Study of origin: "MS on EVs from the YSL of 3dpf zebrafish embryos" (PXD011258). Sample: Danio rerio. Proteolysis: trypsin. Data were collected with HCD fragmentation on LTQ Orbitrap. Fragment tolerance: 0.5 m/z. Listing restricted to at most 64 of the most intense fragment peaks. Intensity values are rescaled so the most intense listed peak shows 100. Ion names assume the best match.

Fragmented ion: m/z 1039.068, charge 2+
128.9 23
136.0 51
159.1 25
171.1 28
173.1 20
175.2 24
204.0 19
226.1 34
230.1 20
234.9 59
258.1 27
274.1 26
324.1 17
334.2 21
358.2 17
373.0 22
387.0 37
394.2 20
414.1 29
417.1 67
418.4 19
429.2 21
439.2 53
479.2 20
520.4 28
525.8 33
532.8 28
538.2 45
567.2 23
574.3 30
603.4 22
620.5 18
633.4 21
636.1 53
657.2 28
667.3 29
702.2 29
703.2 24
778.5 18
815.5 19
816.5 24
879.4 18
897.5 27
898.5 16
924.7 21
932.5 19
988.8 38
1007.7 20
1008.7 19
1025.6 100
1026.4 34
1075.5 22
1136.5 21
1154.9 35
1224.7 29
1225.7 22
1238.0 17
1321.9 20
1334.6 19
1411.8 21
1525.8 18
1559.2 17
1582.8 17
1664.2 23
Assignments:
imm(Y): 136.0
imm(W): 159.1
a_2: 234.9
b_3-H2O: 358.2
y_3: 417.1
b_5: 520.4
y_5: 603.4
b_6: 667.3
y_6: 702.2
y_7: 815.5
b_8: 924.7
y_9: 1025.6
y_9 isotope: 1026.4
y_10-NH3: 1136.5
y_11: 1224.7
y_11 isotope: 1225.7
Peptide: VYIGSFWAQPLLVADNRK
Estimated probability: 99%
Modifications: none
Formula: C98H149N25O25
Matched intensity: 32%
Source protein: EH domain-containing protein 1 (ehd1b, Q66HW2)
Position in protein: 251-268
Species: Danio rerio
Measured neutral mass: 2076.121 Da
Stretches of unproven order: V1-S5, P10-L11, A14-D15, N16-K18